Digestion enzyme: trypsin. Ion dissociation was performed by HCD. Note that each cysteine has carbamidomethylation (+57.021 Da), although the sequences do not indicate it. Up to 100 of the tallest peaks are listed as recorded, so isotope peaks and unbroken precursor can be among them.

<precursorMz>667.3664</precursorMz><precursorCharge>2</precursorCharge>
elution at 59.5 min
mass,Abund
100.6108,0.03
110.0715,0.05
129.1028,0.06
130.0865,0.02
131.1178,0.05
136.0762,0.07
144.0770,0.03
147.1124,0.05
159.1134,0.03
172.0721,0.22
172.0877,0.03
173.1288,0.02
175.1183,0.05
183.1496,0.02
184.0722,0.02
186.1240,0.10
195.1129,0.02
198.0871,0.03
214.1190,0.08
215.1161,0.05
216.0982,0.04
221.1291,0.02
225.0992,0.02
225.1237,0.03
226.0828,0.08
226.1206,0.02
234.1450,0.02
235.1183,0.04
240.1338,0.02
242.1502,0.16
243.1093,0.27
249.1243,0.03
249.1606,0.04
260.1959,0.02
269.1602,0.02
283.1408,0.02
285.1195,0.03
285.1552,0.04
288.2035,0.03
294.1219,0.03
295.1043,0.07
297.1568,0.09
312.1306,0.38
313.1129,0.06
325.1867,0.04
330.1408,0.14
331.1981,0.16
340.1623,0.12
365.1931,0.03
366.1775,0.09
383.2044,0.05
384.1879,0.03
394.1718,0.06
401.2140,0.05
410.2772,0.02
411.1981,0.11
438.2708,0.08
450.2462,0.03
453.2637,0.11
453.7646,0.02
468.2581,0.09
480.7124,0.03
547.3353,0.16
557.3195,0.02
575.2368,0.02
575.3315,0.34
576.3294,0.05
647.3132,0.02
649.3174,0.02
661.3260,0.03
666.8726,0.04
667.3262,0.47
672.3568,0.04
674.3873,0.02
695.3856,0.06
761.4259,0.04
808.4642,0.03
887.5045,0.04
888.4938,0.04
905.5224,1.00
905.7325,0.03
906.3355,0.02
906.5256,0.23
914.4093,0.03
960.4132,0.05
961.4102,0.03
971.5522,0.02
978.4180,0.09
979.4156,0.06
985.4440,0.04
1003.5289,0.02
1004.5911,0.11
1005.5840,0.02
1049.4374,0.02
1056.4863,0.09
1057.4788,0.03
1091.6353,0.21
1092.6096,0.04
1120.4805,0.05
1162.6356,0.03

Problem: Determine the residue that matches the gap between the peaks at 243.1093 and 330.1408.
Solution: A residue mass of 87.0320, that of serine (S), matches the observed gap of 87.0315.

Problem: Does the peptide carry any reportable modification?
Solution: No, nothing to report.

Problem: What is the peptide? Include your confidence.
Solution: NGASVPINLHPSK (prob. 0.85); else NGASVPINIHPSK (prob. 0.10)
The I/L forms fit the peaks equally well.

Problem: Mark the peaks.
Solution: 110.0715 Imm-H, 129.1028 y(1)-H2O, 130.0865 y(1)-NH3, 144.0770 a(2), 147.1124 y(1), 172.0721 b(2), 198.0871 internal GAS-H2O, 215.1161 a(3), 216.0982 internal GAS, 225.0992 b(3)-H2O, 226.0828 b(3)-NH3, 234.1450 y(2), 235.1183 internal HP, 243.1093 b(3), 312.1306 b(4)-H2O, 313.1129 b(4)-NH3, 325.1867 internal PIN, 330.1408 b(4), 331.1981 y(3), 365.1931 internal NLH, 411.1981 b(5)-H2O, 438.2708 internal PINL, 450.2462 y(4)-H2O, 453.2637 y(8)²⁺, 453.7646 y(8)²⁺ M+1, 468.2581 y(4), 575.3315 internal PINLH, 576.3294 internal PINLH M+1, 695.3856 y(6), 808.4642 y(7), 887.5045 y(8)-H2O, 888.4938 y(8)-NH3, 905.5224 y(8), 906.5256 y(8) M+1, 1003.5289 b(10), 1004.5911 y(9)